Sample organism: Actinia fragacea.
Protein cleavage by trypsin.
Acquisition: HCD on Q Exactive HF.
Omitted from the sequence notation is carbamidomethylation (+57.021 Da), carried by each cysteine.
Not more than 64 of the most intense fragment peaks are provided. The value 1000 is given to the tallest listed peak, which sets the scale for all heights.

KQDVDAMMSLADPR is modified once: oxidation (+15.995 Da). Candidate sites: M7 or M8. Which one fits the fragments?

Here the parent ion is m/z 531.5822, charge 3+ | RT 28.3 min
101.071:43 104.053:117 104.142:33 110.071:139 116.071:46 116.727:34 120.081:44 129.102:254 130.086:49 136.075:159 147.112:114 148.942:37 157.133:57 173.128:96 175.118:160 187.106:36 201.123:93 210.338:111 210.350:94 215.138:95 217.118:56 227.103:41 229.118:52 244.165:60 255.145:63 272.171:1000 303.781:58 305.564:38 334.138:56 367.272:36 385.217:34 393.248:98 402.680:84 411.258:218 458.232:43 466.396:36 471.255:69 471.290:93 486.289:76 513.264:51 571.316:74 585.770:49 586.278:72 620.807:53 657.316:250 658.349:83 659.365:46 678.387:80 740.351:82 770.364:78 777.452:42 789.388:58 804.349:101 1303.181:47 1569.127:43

The site that agrees with b7++ at 402.680, y7 at 789.388 and b7 at 804.349 is M7 and not M8. The modification is placed on M7, which gives KQDVDAM(ox)MSLADPR.

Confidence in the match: 99%
Fragment ions:
y2 272.171
b6 657.316
y1 175.118
M immonium 104.053
b7 804.349
int SL-CO 173.128
int SL 201.123
b7++ 402.680
y6 658.349
b7-CH4SO 740.351
y5 571.316
b5 586.278
b4 471.255
y2-NH3 255.145
y7 789.388
b2-H2O++ 120.081
Q immonium 101.071
y4 458.232